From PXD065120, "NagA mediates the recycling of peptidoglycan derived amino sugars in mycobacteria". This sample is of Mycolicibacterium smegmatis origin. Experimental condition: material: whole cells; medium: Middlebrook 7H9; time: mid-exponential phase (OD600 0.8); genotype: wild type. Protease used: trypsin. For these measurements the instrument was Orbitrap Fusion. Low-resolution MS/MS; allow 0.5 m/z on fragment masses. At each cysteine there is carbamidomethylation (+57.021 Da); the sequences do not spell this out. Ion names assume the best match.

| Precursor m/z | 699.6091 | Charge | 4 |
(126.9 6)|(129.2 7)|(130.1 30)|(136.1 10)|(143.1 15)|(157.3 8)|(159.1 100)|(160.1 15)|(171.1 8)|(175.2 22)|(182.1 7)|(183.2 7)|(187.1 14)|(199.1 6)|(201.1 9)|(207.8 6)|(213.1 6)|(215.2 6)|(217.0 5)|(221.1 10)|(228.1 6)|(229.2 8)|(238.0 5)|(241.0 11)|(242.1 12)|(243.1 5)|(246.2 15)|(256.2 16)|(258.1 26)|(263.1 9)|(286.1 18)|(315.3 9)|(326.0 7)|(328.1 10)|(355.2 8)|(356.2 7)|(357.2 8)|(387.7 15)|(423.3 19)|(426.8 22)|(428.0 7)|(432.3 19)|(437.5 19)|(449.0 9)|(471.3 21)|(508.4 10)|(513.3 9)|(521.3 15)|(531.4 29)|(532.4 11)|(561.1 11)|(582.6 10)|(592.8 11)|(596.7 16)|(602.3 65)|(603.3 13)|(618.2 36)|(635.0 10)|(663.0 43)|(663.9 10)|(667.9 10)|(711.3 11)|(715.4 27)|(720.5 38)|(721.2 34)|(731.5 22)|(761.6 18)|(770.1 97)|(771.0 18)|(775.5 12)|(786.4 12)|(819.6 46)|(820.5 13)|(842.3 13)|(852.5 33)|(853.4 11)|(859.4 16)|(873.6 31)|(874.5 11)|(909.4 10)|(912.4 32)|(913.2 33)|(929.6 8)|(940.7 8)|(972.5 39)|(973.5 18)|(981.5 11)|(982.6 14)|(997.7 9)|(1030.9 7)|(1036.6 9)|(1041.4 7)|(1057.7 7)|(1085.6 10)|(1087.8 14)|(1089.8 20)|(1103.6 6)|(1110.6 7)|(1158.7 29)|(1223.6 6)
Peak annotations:
y1 +R	175.2
y2 +A	246.2
y4 +GE	432.3
y5 +V	531.4
y6 +A	602.3
y8 +HI	852.5
y8^2	426.8
y9 +E	981.5
y11 +NK	1223.6
y12^2 +T	663.0
y13^2 +D	720.5
y14^2 +V	770.1
y15^2 +V	819.6
y16^2 +W	912.4
y18^2 +AV	997.7
y20^2 +PS	1089.8
b2 +DM(+15.99)	263.1
b5 +QKV	618.2
b8 +PSA	873.6
b8^2	437.5
b10 +VW	1158.7
y2-H2O	228.1
y2-NH3	229.2
y3-H2O	357.2
y5-H2O	513.3
y7 or b6	715.4
b9 or b17^2	972.5
imm. W	159.1
y5 iso1	532.4
y6 iso1	603.3
y8 iso1	853.4
b8 iso1	874.5
Candidate peptides:
1) DM(+15.99)QKVPSAVWVVDTNKEHIAVGEAR - almost certain
Modifications: oxidation on M2; Formula: C121H195N35O39S; Explained intensity: 52%; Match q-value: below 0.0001; From protein: Small ribosomal subunit protein uS2 (rpsB, A0QVB8); Residues: 153-177; Protein's organism: Mycolicibacterium smegmatis